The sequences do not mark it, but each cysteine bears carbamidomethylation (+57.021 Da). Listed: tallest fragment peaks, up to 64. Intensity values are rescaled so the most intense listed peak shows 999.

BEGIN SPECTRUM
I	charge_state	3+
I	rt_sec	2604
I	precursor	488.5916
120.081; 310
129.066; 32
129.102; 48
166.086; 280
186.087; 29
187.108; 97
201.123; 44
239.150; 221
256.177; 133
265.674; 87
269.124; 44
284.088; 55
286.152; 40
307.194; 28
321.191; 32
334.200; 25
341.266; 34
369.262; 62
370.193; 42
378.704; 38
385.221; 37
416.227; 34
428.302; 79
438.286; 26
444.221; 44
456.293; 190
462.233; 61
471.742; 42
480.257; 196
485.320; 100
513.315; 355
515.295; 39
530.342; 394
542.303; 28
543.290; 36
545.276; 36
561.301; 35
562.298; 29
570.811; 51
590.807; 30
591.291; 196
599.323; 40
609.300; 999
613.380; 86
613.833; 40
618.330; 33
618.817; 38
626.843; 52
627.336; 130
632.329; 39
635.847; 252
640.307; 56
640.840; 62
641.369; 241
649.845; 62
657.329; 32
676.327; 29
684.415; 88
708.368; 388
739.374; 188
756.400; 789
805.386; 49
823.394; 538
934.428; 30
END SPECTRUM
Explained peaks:
b2-NH3²⁺ 120.081
y1 166.086
int(GQ) 186.087
int(LS) 201.123
b2-NH3 239.150
b2 256.177
int(ER) 286.152
b6²⁺ 321.191
a3 341.266
b3 369.262
b7-NH3²⁺ 370.193
b7²⁺ 378.704
int(VER) 385.221
b4-H2O 438.286
int(ERGT) 444.221
b4 456.293
y4 480.257
a5 485.320
b5 513.315
b10-NH3²⁺ 562.298
b10²⁺ 570.811
b11-NH3²⁺ 590.807
y5-H2O 591.291
b11²⁺ 599.323
y5 609.300
a6 613.380
b12-H2O²⁺ 640.840
b6 641.369
b12²⁺ 649.845
y6 708.368
b7-NH3 739.374
b7 756.400
y7-H2O 805.386
y7 823.394
y8-NH3 934.428
Candidates:
#1 VRLSGQDVERGTF: 0.99
Modifications: none; Chemical formula: C62H102N20O21; Theoretical neutral mass: 1462.7528 Da; Bond coverage: 11 of 12; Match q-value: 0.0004; Precursor neutral mass: 1462.753 Da; Peptide ends: one end was not made by the enzyme; Order not fixed by the main ion series: V1-R2

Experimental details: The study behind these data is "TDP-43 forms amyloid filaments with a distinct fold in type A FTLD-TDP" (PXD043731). The sample was obtained from Homo sapiens. enzyme=chymotrypsin. Spectra from Orbitrap Eclipse, fragmentation method HCD.